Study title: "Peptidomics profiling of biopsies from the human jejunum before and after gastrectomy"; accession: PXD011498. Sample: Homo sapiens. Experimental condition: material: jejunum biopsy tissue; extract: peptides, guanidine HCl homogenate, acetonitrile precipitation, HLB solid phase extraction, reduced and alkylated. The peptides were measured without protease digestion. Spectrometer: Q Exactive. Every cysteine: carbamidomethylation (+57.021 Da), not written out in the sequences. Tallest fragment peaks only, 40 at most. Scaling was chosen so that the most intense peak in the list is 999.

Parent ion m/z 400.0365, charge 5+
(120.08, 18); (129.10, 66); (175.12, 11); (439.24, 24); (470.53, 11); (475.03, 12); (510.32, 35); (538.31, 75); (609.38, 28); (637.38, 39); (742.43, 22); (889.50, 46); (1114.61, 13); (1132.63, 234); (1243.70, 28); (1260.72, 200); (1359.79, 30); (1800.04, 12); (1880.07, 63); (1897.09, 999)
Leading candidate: VPRGQVVKGSVFLRNPSR
How sure: near certain, 99%
Modified residues: none; Elemental formula: C88H150N30O23; Calculated mass: 1995.1490 Da; Matched intensity: 95%; Cleavages seen: 9 of 17; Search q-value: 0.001
Explained peaks: immonium F (120.08) | y1 (175.12) | internal PRGQ (439.24) | a5 (510.32) | b5 (538.31) | a6 (609.38) | b6 (637.38) | y6 (742.43) | y7 (889.50) | y10-H2O (1114.61) | y10 (1132.63) | y11-NH3 (1243.70) | y11 (1260.72) | y12 (1359.79) | y16 (1800.04) | y17-NH3 (1880.07) | y17 (1897.09)